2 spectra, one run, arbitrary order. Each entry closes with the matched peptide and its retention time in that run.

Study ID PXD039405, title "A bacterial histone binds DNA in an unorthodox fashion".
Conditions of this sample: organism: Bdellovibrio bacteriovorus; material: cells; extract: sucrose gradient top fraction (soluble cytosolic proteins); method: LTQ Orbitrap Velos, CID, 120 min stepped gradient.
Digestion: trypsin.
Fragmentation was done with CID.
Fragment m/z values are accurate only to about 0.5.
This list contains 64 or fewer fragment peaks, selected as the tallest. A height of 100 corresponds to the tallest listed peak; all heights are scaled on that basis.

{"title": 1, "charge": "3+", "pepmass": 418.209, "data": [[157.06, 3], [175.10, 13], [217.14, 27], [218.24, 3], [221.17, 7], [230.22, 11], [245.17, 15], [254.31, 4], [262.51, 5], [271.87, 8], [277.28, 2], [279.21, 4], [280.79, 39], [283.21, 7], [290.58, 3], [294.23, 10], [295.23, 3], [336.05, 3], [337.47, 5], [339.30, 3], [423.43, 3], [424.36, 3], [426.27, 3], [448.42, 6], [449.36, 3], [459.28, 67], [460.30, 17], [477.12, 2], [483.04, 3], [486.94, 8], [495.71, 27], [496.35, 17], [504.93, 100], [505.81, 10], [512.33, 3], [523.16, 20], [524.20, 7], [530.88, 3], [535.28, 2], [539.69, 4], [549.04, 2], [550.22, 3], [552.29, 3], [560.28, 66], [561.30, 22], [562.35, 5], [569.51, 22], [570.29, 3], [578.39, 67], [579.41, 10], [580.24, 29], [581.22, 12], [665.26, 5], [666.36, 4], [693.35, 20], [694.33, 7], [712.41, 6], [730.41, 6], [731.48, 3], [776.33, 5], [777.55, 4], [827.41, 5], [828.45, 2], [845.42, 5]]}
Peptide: PFYDGLTFHR
Conf.: 0.99
Annotation:
ion	m/z
y1	175.10
a2	217.14
y3++	230.22
b2	245.17
y4++	280.79
b5++	290.58
y2-H2O	294.23
y3	459.28
y3 13C	460.30
y8-H2O++	495.71
y8++	504.93
b4	523.16
b4 13C	524.20
y4	560.28
y4 13C	561.30
y9-H2O++	569.51
y9++	578.39
b5	580.24
b5 13C	581.22
b6	693.35
b6 13C	694.33
y6	730.41
y6 13C	731.48
b7-H2O	776.33
y7	845.42
RT (min): 95.3

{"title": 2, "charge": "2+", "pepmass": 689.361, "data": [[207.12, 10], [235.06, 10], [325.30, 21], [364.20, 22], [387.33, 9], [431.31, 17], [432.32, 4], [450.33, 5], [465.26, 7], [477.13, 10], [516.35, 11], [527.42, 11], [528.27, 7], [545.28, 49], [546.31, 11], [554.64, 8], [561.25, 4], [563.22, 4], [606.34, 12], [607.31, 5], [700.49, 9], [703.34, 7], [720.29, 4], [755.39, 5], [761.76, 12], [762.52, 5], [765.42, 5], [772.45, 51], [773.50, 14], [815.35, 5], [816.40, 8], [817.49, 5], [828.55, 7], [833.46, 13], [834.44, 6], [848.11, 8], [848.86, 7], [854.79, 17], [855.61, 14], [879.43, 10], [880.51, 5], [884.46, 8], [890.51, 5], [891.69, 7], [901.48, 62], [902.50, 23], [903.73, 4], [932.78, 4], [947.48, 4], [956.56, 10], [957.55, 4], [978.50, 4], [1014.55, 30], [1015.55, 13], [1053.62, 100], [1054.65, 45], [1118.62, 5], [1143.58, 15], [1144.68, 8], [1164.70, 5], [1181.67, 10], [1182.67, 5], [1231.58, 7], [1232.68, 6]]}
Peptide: SFEIENLNGNIK
Conf.: 0.99
Annotation:
ion	m/z
a2	207.12
b2	235.06
b3	364.20
y4	431.31
y4 13C	432.32
b4	477.13
y5	545.28
y5 13C	546.31
b5	606.34
b5 13C	607.31
b6-NH3	703.34
b6	720.29
y7-NH3	755.39
y7	772.45
y7 13C	773.50
b7-H2O	815.35
b7-NH3	816.40
b7-NH3 13C	817.49
b7	833.46
b7 13C	834.44
y8-NH3	884.46
y8	901.48
y8 13C	902.50
b8	947.48
y9	1014.55
y9 13C	1015.55
b10	1118.62
y10	1143.58
y10 13C	1144.68
b11	1231.58
b11 13C	1232.68
RT (min): 102.5